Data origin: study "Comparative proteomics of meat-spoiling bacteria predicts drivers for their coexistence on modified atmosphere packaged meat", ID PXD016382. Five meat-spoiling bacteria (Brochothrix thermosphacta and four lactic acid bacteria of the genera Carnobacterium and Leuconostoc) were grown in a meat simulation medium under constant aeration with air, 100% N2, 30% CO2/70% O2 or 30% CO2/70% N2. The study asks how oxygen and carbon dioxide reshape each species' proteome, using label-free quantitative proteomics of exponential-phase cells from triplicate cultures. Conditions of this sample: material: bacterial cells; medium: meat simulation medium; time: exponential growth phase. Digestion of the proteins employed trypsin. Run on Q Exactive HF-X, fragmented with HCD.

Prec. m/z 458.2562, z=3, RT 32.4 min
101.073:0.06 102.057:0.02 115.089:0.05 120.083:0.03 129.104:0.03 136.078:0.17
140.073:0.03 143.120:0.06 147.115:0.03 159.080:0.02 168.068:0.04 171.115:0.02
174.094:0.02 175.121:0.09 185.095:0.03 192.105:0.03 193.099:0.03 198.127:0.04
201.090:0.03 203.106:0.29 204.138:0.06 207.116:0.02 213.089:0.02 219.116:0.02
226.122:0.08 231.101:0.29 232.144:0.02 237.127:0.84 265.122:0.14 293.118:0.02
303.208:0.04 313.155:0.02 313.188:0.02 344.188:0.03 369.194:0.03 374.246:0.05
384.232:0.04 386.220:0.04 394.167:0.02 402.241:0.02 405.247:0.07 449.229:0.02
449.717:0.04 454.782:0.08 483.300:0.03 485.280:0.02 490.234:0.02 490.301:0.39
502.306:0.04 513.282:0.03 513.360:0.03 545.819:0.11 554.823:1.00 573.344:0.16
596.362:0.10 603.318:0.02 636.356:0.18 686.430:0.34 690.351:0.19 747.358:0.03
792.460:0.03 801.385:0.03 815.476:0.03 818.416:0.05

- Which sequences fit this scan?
  * TYEAVGRPLPNR [0.99]

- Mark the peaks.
    102.06 imm. E
  136.08 imm. Y
  143.12 internal-AV-CO
  171.12 internal-AV
  175.12 y1
  201.09 internal-EA
  237.13 a2
  265.12 b2
  293.12 internal-YE
  369.19 y3-NH3
  386.22 y3
  394.17 b3
  405.25 y7++
  454.78 y8++
  490.30 y9++
  545.82 y10-H2O++
  554.82 y10++
  596.36 y5
  636.36 y11++
  792.46 y7-NH3

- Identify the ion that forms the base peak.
  Peak m/z 554.823 -> y10++: the last 10 residues (EAVGRPLPNR), charge 2+.

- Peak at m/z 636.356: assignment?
  You are looking at y11++ at m/z 636.356, which corresponds to the last 11 residues (YEAVGRPLPNR), charge 2+.

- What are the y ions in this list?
  y1, y3, y5, y7, y8, y9, y10 and y11.